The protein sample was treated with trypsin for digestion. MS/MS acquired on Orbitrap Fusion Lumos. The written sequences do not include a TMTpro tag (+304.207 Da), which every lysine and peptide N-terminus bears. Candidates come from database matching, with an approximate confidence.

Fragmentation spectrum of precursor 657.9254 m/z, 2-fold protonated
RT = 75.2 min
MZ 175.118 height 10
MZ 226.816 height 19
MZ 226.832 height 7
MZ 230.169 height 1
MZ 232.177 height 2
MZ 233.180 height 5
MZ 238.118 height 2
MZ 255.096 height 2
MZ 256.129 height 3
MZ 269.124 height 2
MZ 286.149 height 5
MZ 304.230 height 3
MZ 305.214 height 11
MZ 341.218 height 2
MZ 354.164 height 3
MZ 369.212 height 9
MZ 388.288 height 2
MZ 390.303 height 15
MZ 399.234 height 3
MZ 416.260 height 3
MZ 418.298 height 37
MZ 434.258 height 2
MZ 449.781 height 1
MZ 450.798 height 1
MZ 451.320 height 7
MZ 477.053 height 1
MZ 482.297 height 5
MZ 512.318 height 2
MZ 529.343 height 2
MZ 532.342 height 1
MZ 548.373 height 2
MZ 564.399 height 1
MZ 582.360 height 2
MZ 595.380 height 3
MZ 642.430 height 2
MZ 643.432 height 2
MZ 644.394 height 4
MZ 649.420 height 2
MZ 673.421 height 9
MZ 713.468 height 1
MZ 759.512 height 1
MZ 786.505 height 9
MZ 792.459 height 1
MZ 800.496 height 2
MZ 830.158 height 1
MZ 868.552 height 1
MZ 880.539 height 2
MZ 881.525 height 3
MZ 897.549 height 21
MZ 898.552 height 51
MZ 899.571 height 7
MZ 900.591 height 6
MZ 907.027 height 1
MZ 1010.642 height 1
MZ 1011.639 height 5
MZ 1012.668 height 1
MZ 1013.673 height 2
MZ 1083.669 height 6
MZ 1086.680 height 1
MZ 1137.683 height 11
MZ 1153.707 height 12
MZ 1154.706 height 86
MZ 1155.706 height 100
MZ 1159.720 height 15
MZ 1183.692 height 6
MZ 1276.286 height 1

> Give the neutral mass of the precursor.
The neutral mass is 1313.836 Da, from (m/z − 1.00728) × 2.

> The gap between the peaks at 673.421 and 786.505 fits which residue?
A residue mass of 113.084, that of leucine or isoleucine (L/I), matches the observed gap of 113.084.

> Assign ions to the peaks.
418.298 is b1 | 897.549 is y8 | 390.303 is a1 | 305.214 is whole tag | 175.118 is y1 | 369.212 is int PSAI | 673.421 is b4 | 786.505 is b5 | 482.297 is int PSAII | 286.149 is y2-NH3 | 256.129 is int PSA | 416.260 is y3 | 595.380 is int PSAIIL | 399.234 is y3-NH3 | 529.343 is y4 | 800.496 is y7 | 512.318 is y4-NH3 | 642.430 is y5 | 238.118 is int PSA-H2O | 713.468 is y6 | 1012.668 is b7

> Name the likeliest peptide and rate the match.
LPSAIILQR
Conf.: 0.99

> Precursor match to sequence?
Error in ppm: +0.5 (calculated m/z 657.9251).